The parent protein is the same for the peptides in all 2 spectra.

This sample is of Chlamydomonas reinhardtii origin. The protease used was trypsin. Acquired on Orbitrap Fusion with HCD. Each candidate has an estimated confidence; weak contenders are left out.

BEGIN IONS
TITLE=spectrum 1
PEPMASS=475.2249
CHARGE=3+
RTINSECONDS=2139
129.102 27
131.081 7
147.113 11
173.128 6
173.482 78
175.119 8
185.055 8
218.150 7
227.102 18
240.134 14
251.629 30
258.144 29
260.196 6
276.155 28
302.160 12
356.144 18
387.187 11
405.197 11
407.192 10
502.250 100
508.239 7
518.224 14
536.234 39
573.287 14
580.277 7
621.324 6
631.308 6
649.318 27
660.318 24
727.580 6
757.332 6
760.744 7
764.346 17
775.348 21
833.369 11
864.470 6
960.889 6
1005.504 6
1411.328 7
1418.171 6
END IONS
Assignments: [(147.113, "y1"), (276.155, "y2"), (405.197, "y3"), (502.250, "y4"), (251.629, "y4(2+)"), (573.287, "y5"), (660.318, "y6"), (775.348, "y7"), (407.192, "b3"), (536.234, "b4"), (649.318, "b5"), (764.346, "b6"), (129.102, "y1-H2O"), (258.144, "y2-H2O"), (387.187, "y3-H2O"), (757.332, "y7-H2O"), (518.224, "b4-H2O"), (631.308, "b5-H2O"), (833.369, "b7-H2O"), (508.239, "a4"), (621.324, "a5"), (227.102, "PE internal"), (356.144, "PEE internal")]
Proposed peptides:
#1 KYDEIDSAPEEK (prob. 0.99)

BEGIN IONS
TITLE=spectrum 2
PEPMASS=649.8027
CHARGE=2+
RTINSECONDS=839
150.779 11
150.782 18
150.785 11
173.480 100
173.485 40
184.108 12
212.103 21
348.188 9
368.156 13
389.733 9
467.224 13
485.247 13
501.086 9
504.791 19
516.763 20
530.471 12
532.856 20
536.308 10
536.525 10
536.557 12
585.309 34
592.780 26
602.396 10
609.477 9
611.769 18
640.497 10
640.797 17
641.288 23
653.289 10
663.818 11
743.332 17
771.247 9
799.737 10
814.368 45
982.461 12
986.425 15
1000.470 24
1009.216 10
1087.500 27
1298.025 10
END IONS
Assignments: [(348.188, "y3"), (485.247, "y4"), (743.332, "y6"), (1000.470, "y9"), (1087.500, "y10"), (592.780, "y11(2+)"), (212.103, "b2"), (982.461, "y9-H2O"), (368.156, "b4-H2O"), (467.224, "b5-H2O"), (184.108, "a2"), (640.797, "precursor-H2O(2+)"), (641.288, "precursor-NH3(2+)")]
Proposed peptides:
#1 NPSSVAEEHSNK (prob. 0.99)

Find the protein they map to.
Elongation factor Tu, chloroplastic (tufA, P17746).

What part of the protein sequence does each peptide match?
KYDEIDSAPEEK (46-57), NPSSVAEEHSNK (362-373).

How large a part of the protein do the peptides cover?
6% coverage, from 24 of 418 residues.